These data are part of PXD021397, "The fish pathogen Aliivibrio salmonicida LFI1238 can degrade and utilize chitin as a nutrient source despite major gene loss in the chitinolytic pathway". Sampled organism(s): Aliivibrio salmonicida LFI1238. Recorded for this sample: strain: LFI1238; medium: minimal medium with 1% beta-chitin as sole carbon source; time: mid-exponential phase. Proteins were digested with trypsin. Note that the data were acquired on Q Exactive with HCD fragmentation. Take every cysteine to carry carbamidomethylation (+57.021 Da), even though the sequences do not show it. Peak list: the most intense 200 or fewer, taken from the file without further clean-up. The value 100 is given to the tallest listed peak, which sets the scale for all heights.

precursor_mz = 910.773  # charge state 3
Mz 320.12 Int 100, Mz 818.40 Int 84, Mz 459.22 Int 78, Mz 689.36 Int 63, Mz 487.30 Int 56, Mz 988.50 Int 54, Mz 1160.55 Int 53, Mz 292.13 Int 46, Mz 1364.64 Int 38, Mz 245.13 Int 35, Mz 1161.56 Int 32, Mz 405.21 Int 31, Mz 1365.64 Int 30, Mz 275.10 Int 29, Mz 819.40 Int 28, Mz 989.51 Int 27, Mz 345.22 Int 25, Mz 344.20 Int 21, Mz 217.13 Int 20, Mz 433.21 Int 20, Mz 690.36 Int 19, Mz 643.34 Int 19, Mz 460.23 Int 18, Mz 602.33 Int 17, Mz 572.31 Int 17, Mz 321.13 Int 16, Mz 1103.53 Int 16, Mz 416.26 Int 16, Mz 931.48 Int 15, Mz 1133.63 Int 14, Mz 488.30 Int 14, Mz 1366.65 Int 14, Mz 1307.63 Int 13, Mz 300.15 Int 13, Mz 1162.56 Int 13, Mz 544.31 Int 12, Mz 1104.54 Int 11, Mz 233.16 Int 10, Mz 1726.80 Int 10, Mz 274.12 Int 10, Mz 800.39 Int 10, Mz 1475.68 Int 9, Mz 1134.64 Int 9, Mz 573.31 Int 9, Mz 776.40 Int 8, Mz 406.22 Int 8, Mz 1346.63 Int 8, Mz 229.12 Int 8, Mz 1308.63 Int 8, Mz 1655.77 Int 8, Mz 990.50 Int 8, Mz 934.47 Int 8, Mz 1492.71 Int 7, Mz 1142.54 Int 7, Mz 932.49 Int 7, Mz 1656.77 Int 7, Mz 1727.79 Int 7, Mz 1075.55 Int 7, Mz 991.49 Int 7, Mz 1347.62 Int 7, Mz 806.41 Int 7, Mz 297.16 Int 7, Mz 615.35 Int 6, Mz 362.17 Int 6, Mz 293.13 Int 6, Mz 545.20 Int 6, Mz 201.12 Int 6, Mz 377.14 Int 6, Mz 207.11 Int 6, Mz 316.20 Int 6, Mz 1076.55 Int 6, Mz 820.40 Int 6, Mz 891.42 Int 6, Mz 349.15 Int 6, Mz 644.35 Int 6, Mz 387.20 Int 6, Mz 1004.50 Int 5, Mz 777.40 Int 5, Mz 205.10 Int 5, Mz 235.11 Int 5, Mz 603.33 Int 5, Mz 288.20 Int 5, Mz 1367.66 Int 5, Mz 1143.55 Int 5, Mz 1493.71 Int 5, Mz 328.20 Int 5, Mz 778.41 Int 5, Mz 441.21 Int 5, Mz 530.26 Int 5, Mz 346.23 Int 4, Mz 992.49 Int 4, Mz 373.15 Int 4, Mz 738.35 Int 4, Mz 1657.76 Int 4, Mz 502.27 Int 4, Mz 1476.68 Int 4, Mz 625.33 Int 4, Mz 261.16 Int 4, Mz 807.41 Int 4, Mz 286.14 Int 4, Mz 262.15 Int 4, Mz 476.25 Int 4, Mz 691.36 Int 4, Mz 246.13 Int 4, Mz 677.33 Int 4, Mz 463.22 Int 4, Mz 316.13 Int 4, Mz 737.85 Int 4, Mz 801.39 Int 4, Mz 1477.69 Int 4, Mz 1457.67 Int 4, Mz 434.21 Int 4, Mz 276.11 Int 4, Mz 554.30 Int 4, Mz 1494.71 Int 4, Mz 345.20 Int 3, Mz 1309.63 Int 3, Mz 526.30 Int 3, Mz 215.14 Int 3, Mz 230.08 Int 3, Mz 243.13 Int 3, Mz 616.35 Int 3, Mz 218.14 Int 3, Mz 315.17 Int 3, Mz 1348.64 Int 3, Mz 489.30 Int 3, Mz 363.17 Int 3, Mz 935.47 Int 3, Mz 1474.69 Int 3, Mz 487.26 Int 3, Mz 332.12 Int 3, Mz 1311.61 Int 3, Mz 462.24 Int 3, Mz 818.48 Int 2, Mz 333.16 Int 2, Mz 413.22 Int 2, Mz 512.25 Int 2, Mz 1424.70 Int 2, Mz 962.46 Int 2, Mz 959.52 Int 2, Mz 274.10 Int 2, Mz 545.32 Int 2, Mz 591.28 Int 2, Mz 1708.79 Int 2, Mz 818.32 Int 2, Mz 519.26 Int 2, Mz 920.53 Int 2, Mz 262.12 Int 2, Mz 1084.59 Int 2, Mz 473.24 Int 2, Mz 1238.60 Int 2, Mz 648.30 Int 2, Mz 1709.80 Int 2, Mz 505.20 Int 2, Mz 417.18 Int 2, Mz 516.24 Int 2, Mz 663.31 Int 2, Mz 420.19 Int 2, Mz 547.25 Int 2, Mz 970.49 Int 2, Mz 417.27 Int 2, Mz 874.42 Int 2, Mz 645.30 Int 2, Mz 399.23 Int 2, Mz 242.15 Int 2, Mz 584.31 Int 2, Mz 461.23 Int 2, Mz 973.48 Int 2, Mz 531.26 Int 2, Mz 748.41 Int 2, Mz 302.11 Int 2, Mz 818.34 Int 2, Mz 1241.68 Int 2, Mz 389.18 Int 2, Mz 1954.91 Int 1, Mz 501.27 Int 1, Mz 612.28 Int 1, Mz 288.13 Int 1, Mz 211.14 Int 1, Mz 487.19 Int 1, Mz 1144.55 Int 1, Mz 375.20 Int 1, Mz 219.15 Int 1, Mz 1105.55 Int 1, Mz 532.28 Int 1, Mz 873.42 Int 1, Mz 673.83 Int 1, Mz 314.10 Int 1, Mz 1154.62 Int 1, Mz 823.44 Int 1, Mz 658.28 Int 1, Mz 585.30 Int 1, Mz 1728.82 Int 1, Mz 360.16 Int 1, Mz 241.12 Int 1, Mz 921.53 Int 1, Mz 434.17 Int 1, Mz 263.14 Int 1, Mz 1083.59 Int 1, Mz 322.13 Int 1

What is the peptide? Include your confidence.
* N[Deamidated]GFIPFVDIAYQGFGDGLESDAAGLR [95%]

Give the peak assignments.
288.20 = y2; 345.22 = y3; 416.26 = y4; 487.30 = y5; 602.33 = y6; 689.36 = y7; 818.40 = y8; 931.48 = y9; 988.50 = y10; 1103.53 = y11; 1160.55 = y12; 1307.63 = y13; 1364.64 = y14; 1492.71 = y15; 1655.77 = y16; 1726.80 = y17; 1954.91 = y19; 320.12 = b3; 433.21 = b4; 530.26 = b5; 677.33 = b6; 776.40 = b7; 891.42 = b8; 1004.50 = b9; 1075.55 = b10; 1238.60 = b11; 328.20 = y3-NH3; 399.23 = y4-NH3; 584.31 = y6-H2O; 585.30 = y6-NH3; 800.39 = y8-H2O; 970.49 = y10-H2O; 1142.54 = y12-H2O; 1346.63 = y14-H2O; 1474.69 = y15-H2O; 1475.68 = y15-NH3; 737.85 = y15-H2O(2+); 1708.79 = y17-H2O; 302.11 = b3-H2O; 512.25 = b5-H2O; 873.42 = b8-H2O; 1348.64 = b12-H2O; 292.13 = a3; 405.21 = a4; 502.27 = a5; 748.41 = a7; 201.12 = internal-DI-CO; 205.10 = internal-GF; 207.11 = internal-AY-CO; 211.14 = internal-IP; 215.14 = internal-LE-CO; 217.13 = internal-PF-CO; 229.12 = internal-DI; 230.08 = internal-GDG; 233.16 = internal-FI-CO; 235.11 = internal-AY; 242.15 = internal-AGL; 243.13 = internal-LE; 245.13 = internal-PF; 261.16 = internal-FI; 262.12 = internal-GFG; 274.10 = internal-SDA; 286.14 = internal-DGL; 300.15 = internal-DIA; 333.16 = internal-QGF; 344.20 = internal-PFV; 349.15 = internal-YQG; 362.17 = internal-FVD; 363.17 = internal-AYQ; 377.14 = internal-GFGD; 420.19 = internal-AYQG; 459.22 = internal-PFVD; 463.22 = internal-DIAY; 476.25 = internal-IAYQ; 572.31 = internal-PFVDI; 643.34 = internal-PFVDIA; 218.14 = internal-PF-CO M+1; 246.13 = internal-PF M+1; 293.13 = a3 M+1; 321.13 = b3 M+1; 322.13 = b3 M+2; 345.20 = internal-PFV M+1; 346.23 = y3 M+1; 406.22 = a4 M+1; 417.27 = y4 M+1; 434.21 = b4 M+1; 460.23 = internal-PFVD M+1; 461.23 = internal-PFVD M+2; 488.30 = y5 M+1; 489.30 = y5 M+2; 531.26 = b5 M+1; 573.31 = internal-PFVDI M+1; 603.33 = y6 M+1; 644.35 = internal-PFVDIA M+1; 690.36 = y7 M+1; 691.36 = y7 M+2; 738.35 = y15-H2O(2+) M+1; 777.40 = b7 M+1; 778.41 = b7 M+2; 801.39 = y8-H2O M+1; 819.40 = y8 M+1; 820.40 = y8 M+2; 932.49 = y9 M+1; 989.51 = y10 M+1; 990.50 = y10 M+2; 1076.55 = b10 M+1; 1104.54 = y11 M+1; 1105.55 = y11 M+2; 1143.55 = y12-H2O M+1; 1144.55 = y12-H2O M+2; 1161.56 = y12 M+1; 1162.56 = y12 M+2; 1308.63 = y13 M+1; 1309.63 = y13 M+2; 1347.62 = y14-H2O M+1; 1365.64 = y14 M+1; 1366.65 = y14 M+2; 1367.66 = y14 M+3; 1476.68 = y15-NH3 M+1; 1477.69 = y15-NH3 M+2; 1493.71 = y15 M+1; 1494.71 = y15 M+2; 1656.77 = y16 M+1; 1657.76 = y16 M+2; 1709.80 = y17-H2O M+1; 1727.79 = y17 M+1

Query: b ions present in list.
b3, b4, b5, b6, b7, b8, b9, b10 and b11.

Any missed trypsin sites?
No site was missed.

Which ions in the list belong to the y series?
y2, y3, y4, y5, y6, y7, y8, y9, y10, y11, y12, y13, y14, y15, y16, y17 and y19.